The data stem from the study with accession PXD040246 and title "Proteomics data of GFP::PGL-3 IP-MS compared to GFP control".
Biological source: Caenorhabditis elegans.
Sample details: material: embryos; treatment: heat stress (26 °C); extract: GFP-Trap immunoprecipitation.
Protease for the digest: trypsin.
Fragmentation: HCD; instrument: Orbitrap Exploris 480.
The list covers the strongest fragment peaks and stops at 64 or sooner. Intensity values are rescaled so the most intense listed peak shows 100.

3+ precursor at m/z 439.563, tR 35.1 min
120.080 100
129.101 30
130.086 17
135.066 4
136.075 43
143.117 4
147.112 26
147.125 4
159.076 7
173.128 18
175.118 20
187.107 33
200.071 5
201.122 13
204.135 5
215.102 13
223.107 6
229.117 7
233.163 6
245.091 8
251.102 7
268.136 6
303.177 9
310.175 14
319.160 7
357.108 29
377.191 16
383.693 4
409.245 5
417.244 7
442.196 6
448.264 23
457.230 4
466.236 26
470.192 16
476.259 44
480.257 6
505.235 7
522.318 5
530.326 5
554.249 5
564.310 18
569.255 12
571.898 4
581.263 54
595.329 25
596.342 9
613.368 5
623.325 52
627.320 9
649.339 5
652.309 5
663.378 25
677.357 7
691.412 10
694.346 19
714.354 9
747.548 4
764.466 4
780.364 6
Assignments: y1+ +R = 175.118, y2+ +Q = 303.177, y3+ +Y = 466.236, y4+ +D = 581.263, y5+ +L = 694.346, b3+ +RYG = 377.191, b4+ +V = 476.259, b5+ +F = 623.325, a4+ = 448.264, a5+ = 595.329, internal LD-CO = 201.122, internal LD = 229.117, internal GVFL = 417.244, immonium F = 120.080, immonium Y = 136.075
Proposed sequence: RYGVFLDYQR
Confidence: 0.99
Elemental formula: C61H89N17O16
Calculated monoisotopic mass: 1315.6673 Da
Intensity explained: 51%
Cleavages seen: 7 of 9
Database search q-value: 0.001
From protein: 1,4-alpha-glucan branching enzyme (CELE_T04A8.7, Q22137)
Residues: 29-38
Species: Caenorhabditis elegans
Precursor neutral mass: 1315.667 Da